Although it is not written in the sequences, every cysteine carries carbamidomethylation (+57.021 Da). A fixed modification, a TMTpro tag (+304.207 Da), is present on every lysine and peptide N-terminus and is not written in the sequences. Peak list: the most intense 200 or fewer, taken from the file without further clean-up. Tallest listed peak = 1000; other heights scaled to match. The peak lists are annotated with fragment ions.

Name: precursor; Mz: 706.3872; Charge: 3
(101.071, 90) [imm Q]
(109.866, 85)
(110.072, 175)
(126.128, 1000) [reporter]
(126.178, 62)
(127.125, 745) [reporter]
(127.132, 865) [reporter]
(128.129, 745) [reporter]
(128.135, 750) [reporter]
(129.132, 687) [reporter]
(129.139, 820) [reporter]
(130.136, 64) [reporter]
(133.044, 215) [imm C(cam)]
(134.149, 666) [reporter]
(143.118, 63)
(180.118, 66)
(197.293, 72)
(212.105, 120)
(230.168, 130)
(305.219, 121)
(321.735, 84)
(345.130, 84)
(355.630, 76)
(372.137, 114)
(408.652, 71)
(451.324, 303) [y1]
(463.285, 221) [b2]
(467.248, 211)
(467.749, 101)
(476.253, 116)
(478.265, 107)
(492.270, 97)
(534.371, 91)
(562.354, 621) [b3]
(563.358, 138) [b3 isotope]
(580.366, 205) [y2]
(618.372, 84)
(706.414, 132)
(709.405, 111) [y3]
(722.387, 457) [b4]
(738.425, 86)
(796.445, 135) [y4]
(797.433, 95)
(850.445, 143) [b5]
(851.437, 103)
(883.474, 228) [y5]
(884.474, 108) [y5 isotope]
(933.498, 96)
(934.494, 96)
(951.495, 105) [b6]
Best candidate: ASVCQTIGISSEEK
Chance of being right: 0.99
Close rivals: nothing close
Modifications: only the fixed ones; Elemental formula: C77[13C]14H155N19[15N]4O31S; Calculated monoisotopic mass: 2116.1331 Da; Explained intensity: 77%; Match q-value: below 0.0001; Species: Mus musculus

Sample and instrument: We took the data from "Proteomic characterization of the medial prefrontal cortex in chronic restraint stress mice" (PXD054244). The sample derives from Mus musculus. Recorded for this sample: material: medial prefrontal cortex. Digest: trypsin. Instrument: Orbitrap Fusion Lumos.